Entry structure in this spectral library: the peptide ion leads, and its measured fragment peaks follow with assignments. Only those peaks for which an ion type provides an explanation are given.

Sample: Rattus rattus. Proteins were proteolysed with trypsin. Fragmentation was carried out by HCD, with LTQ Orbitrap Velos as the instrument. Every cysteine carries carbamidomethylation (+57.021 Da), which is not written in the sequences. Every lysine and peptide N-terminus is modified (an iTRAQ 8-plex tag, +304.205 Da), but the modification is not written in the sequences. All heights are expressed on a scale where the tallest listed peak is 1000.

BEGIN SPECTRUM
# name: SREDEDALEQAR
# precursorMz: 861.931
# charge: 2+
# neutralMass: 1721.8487
pk 101.07 93 <imm Q>
pk 102.06 73 <imm E>
pk 112.09 142 <imm R-NH3>
pk 158.09 408 <y1-NH3>
pk 175.12 887 <y1>
pk 229.13 160 <y2-NH3>
pk 240.10 181 <EQ-H2O internal>
pk 243.13 67 <LE internal>
pk 246.16 175 <y2>
pk 258.11 94 <EQ internal>
pk 357.19 115 <y3-NH3>
pk 374.21 387 <y3>
pk 392.24 112 <b1>
pk 503.26 97 <y4>
pk 518.74 1000 <b6++>
pk 531.32 72 <b2-NH3>
pk 548.34 88 <b2>
pk 554.26 453 <b7++>
pk 610.81 148 <b8++>
pk 616.34 65 <y5>
pk 649.39 66 <a3>
pk 660.36 83 <b3-NH3>
pk 675.33 97 <b9++>
pk 677.39 65 <b3>
pk 687.38 896 <y6>
pk 775.39 160 <b4-NH3>
pk 792.41 379 <b4>
pk 802.41 118 <y7>
pk 853.42 64 <p-NH3++>
pk 913.44 87 <y8-H2O>
pk 921.46 99 <b5>
pk 931.45 237 <y8>
pk 1019.46 135 <b6-NH3>
pk 1036.48 501 <b6>
pk 1046.47 77 <y9>
pk 1090.49 77 <b7-NH3>
pk 1107.52 151 <b7>
END SPECTRUM
Probability: 99%

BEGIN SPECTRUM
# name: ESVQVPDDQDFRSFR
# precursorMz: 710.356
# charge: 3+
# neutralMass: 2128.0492
pk 101.07 124 <imm Q>
pk 175.12 286 <y1>
pk 200.14 64 <VQ-CO internal>
pk 228.13 114 <VQ internal>
pk 315.17 134 <SVQ internal>
pk 328.11 62 <PDD internal>
pk 356.70 1000 <y5++>
pk 409.22 187 <y3>
pk 434.25 405 <b1>
pk 469.24 73 <y7-H2O++>
pk 469.73 96 <y7-NH3++>
pk 478.24 644 <y7++>
pk 503.27 140 <b2-H2O>
pk 521.28 323 <b2>
pk 535.75 543 <y8++>
pk 571.20 104 <PDDQD internal>
pk 592.36 96 <a3>
pk 602.34 126 <b3-H2O>
pk 620.35 321 <b3>
pk 633.28 70 <y10-NH3++>
pk 641.80 256 <y10++>
pk 691.33 77 <y11++>
pk 695.36 96 <y5-NH3>
pk 704.69 66 <p-NH3+++>
pk 712.39 183 <y5>
pk 720.42 63 <a4>
pk 748.41 594 <b4>
pk 810.39 79 <y6-NH3>
pk 847.48 222 <b5>
pk 848.40 149 <y14++>
pk 848.91 166 <y14++ M+1>
pk 938.45 81 <y7-NH3>
pk 955.47 100 <y7>
pk 1053.48 60 <y8-NH3>
pk 1265.56 133 <y10-NH3>
END SPECTRUM
Probability: 99%

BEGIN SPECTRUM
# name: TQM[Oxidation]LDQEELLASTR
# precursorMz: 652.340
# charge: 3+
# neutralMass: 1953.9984
pk 101.07 249 <imm Q>
pk 102.06 528 <imm E>
pk 175.12 460 <y1>
pk 258.16 351 <y2-H2O>
pk 305.21 290 <whole tag>
pk 345.19 150 <y3-H2O>
pk 363.20 383 <y3>
pk 406.26 367 <b1>
pk 416.23 156 <y4-H2O>
pk 434.24 1000 <y4>
pk 516.30 212 <b2-H2O>
pk 529.31 135 <y5-H2O>
pk 534.32 968 <b2>
pk 547.32 877 <y5>
pk 617.35 215 <b3-CH4SO>
pk 660.40 620 <y6>
pk 681.35 638 <b3>
pk 789.45 516 <y7>
pk 794.44 302 <b4>
pk 845.46 256 <b5-CH4SO>
pk 909.46 410 <b5>
pk 918.49 289 <y8>
pk 1029.53 144 <y9-NH3>
pk 1037.52 152 <b6>
pk 1046.56 257 <y9>
END SPECTRUM
Probability: 99%

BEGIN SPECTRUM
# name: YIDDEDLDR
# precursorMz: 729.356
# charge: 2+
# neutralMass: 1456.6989
pk 102.06 26 <imm E>
pk 112.09 64 <imm R-NH3>
pk 136.08 141 <imm Y>
pk 157.11 31 <y1-H2O>
pk 158.09 178 <y1-NH3>
pk 175.12 1000 <y1>
pk 201.12 86 <ID-CO internal>
pk 217.08 33 <DE-CO internal>
pk 227.07 31 <DE-H2O internal>
pk 229.12 95 <ID internal>
pk 231.06 76 <DD internal>
pk 245.08 124 <DE internal>
pk 273.12 170 <y2-NH3>
pk 290.15 85 <y2>
pk 305.21 50 <whole tag>
pk 342.09 54 <DDE-H2O internal>
pk 344.15 59 <IDD internal>
pk 360.10 169 <DDE internal>
pk 386.20 63 <y3-NH3>
pk 403.23 542 <y3>
pk 440.28 122 <a1>
pk 468.27 256 <b1>
pk 475.13 93 <DDED internal>
pk 501.23 40 <y4-NH3>
pk 518.26 145 <y4>
pk 581.36 35 <b2>
pk 629.29 63 <y5-H2O>
pk 647.30 232 <y5>
pk 696.39 43 <b3>
pk 762.33 183 <y6>
pk 811.41 46 <b4>
pk 877.35 63 <y7>
pk 990.44 48 <y8>
END SPECTRUM
Probability: 99%

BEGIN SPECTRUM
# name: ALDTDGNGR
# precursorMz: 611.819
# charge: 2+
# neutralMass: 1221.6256
pk 112.09 60 <imm R-NH3>
pk 158.09 128 <y1-NH3>
pk 175.12 375 <y1>
pk 215.11 45 <y2-NH3>
pk 232.14 47 <y2>
pk 305.21 56 <whole tag>
pk 348.25 46 <a1>
pk 376.25 387 <b1>
pk 386.18 72 <y4-NH3>
pk 403.20 1000 <y4>
pk 445.20 62 <LDTD internal>
pk 489.33 76 <b2>
pk 518.23 51 <y5>
pk 604.36 165 <b3>
pk 619.28 480 <y6>
pk 734.31 140 <y7>
pk 820.43 85 <b5>
pk 847.39 172 <y8>
END SPECTRUM
Probability: 99%

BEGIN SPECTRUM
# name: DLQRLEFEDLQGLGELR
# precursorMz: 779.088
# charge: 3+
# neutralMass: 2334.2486
pk 175.12 229 <y1>
pk 271.18 70 <y2-NH3>
pk 288.20 563 <y2>
pk 409.24 125 <b4++>
pk 420.24 625 <b1>
pk 474.27 84 <y4>
pk 530.31 259 <b6++>
pk 533.32 80 <b2>
pk 587.35 45 <y5>
pk 603.84 74 <b7++>
pk 644.37 318 <y6>
pk 661.38 50 <b3>
pk 668.36 161 <b8++>
pk 725.88 1000 <b9++>
pk 755.41 54 <y7-NH3>
pk 772.43 174 <y7>
pk 773.09 164 <p-H2O+++>
pk 773.42 394 <p-NH3+++>
pk 782.42 143 <b10++>
pk 800.45 55 <b4-NH3>
pk 846.45 277 <b11++>
pk 874.96 246 <b12++>
pk 885.52 572 <y8>
pk 913.54 49 <b5-NH3>
pk 931.50 96 <b13++>
pk 958.52 650 <y16++>
pk 1000.54 159 <y9>
pk 1024.53 275 <b15++>
pk 1042.58 88 <b6-NH3>
pk 1129.59 68 <y10>
pk 1276.65 94 <y11>
END SPECTRUM
Probability: 99%